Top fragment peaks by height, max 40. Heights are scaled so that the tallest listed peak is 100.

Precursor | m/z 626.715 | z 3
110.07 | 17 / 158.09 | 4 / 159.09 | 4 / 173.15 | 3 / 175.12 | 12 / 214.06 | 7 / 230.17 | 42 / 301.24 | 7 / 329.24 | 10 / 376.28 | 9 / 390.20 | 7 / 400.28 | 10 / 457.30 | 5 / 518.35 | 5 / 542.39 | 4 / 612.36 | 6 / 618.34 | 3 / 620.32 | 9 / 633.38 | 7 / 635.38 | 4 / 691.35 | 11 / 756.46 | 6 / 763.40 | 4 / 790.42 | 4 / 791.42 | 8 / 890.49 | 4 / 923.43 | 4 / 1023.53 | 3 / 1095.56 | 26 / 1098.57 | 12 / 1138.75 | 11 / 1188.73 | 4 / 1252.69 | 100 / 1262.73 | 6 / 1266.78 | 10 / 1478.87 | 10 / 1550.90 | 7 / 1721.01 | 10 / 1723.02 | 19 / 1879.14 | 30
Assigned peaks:
* 376.28 = y1+ +K(+229.16)
* 518.35 = y3+ +AA
* 1266.78 = y7+
* 1478.87 = y9+ +PD
* 329.24 = b1+ +(+229.16)-V
* 400.28 = b2+ +A
* 612.36 = b4+ +PD
* 301.24 = a1+
* 230.17 = intact tag
Sequence: (+229.16)-VAPDEK(+229.16)YVAAK(+229.16) [very likely]
Monoisotopic mass: 1877.1231 Da | Share of listed intensity explained: 24% | Backbone bonds with an ion: 5 of 10 | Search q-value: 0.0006 | Protein's organism: Homo sapiens

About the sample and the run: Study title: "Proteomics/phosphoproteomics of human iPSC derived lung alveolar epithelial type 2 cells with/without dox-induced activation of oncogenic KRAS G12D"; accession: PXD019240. Origin (species): Homo sapiens. Sample conditions: strain: iPSC line with NKX2-1 GFP and SFTPC tdTomato reporters; material: iPSC-derived alveolar epithelial type 2 cells; genotype: doxycycline-inducible KRAS G12D in AAVS1; extract: whole proteome; tmt mix: doxycycline vs vehicle. The peptides come from proteins digested with trypsin. The spectra were recorded on Q Exactive HF-X. Processing: isotope clusters collapsed and converted to charge 1; other peaks left as measured.